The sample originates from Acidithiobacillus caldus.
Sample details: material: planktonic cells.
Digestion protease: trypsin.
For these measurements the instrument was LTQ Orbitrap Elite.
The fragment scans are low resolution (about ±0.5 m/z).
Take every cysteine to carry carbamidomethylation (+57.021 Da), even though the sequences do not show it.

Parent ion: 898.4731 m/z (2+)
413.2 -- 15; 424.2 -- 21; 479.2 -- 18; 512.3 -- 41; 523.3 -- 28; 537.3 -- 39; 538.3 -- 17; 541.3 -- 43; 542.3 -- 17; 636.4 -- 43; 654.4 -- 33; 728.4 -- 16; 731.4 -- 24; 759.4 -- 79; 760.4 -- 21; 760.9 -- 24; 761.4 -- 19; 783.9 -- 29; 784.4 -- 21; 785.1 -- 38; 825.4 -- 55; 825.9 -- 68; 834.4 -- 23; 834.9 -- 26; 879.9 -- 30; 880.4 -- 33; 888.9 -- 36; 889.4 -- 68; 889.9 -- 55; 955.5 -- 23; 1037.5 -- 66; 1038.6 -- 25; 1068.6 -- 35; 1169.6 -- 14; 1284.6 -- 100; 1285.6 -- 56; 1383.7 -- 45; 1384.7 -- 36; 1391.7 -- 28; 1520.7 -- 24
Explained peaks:
413.2 → y(3)
512.3 → y(4)
728.4 → y(6)
731.4 → a(7)
759.4 → b(7)
760.4 → b(7) isotope
760.9 → b(14)^2
825.4 → b(15)^2
889.4 → precursor-H2O^2
955.5 → b(9)
1037.5 → y(9)
1038.6 → y(9) isotope
1068.6 → b(10)
1169.6 → b(11)
1284.6 → b(12)
1285.6 → b(12) isotope
1383.7 → b(13)
1384.7 → b(13) isotope
1520.7 → b(14)
Candidates:
* VRSEMGVPVLTDVHEK (confidence 99%)
Mods: none; Formula: C77H130N22O25S; Bond coverage: 8 of 15; Neutral mass: 1794.932 Da; Stretches of unproven order: V1-V7, P8-V9